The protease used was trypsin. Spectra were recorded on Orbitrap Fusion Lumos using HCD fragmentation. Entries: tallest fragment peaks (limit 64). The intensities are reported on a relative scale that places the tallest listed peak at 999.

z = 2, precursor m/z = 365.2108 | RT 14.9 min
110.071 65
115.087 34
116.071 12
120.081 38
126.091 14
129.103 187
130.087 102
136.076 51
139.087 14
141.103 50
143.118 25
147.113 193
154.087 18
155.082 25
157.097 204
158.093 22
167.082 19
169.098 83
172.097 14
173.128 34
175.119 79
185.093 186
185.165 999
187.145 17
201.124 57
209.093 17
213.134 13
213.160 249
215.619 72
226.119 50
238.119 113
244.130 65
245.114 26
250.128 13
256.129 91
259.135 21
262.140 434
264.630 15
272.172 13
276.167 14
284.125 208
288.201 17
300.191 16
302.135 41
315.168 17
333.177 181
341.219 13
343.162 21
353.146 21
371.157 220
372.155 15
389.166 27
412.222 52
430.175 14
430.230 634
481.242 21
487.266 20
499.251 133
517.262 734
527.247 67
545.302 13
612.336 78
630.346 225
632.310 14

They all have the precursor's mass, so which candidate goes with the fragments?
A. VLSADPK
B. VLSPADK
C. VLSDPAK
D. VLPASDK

Option B. Matching the b and y ions to the spectrum gives 8 for A, 10 for B, 8 for C and 6 for D.

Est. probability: 0.99
Ion assignments: 185.17 = a2+ | 517.26 = y5+ | 430.23 = y4+ | 262.14 = y2+ | 213.16 = b2+ | 630.35 = y6+ | 371.16 = int SPAD | 284.13 = int PAD | 157.10 = int SP-CO | 147.11 = y1+ | 129.10 = y1-H2O+ | 185.09 = int SP | 333.18 = y3+ | 499.25 = y5-H2O+ | 238.12 = int SPA-H2O | 130.09 = y1-NH3+ | 256.13 = int SPA | 169.10 = int PA | 612.34 = y6-H2O+ | 215.62 = y4++ | 244.13 = y2-H2O+ | 201.12 = int LS | 412.22 = y4-H2O+ | 141.10 = int PA-CO | 173.13 = int LS-CO | 245.11 = y2-NH3+ | 259.14 = y5++ | 167.08 = int SP-H2O | 315.17 = y3-H2O+ | 300.19 = b3+ | 250.13 = y5-H2O++